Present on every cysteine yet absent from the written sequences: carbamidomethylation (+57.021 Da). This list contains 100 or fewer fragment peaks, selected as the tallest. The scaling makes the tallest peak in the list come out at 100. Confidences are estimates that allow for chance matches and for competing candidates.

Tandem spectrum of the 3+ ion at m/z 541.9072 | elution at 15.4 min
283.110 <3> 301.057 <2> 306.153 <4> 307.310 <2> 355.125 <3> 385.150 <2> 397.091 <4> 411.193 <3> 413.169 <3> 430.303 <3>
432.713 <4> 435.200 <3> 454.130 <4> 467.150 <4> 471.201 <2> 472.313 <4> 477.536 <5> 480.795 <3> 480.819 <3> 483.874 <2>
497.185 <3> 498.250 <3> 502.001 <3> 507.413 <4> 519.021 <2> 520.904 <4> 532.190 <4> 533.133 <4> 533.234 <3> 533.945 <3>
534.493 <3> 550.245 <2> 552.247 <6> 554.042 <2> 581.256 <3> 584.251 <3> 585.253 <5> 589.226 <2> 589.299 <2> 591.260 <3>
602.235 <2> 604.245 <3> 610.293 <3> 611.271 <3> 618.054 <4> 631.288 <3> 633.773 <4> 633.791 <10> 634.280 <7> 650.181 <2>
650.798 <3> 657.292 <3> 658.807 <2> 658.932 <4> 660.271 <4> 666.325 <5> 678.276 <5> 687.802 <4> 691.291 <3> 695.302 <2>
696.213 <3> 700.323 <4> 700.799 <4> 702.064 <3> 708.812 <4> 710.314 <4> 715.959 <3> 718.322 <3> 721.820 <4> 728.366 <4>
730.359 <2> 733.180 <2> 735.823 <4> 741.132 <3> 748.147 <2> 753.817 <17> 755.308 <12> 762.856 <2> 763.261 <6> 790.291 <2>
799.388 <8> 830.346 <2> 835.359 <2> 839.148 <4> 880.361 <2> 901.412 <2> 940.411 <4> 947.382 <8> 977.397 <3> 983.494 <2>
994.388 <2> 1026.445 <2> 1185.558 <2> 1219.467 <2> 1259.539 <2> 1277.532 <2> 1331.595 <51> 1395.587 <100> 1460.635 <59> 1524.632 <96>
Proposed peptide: VEEVRDAM(ox)ENEMR
Probability correct: 0.99
Other contenders: none found
Monoisotopic mass: 1622.7029 Da | Bonds covered: 9 of 12 | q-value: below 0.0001 | Protein's organism: Bos taurus | Neutral mass: 1622.700 Da | Order taken from the database: R5-D6, E9-N10, M12-R13
Ion assignments: {"y2": 306.153, "y6^2": 413.169, "y3": 435.200, "y8-H2O^2": 497.185, "y9-CH4SO^2": 552.247, "y9^2": 584.251, "y10^2": 633.791, "y5-H2O": 660.271, "y5": 678.276, "b6": 728.366, "y12-H2O^2": 753.817, "b7": 799.388, "y8-CH4SO": 947.382, "y11-CH4SO": 1331.595, "y11": 1395.587, "y12-CH4SO": 1460.635, "y12": 1524.632}

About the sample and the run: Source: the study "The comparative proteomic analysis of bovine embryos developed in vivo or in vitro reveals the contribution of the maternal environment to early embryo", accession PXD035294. The sample comes from Bos taurus. Cleavage enzyme: trypsin. Which instrument? timsTOF.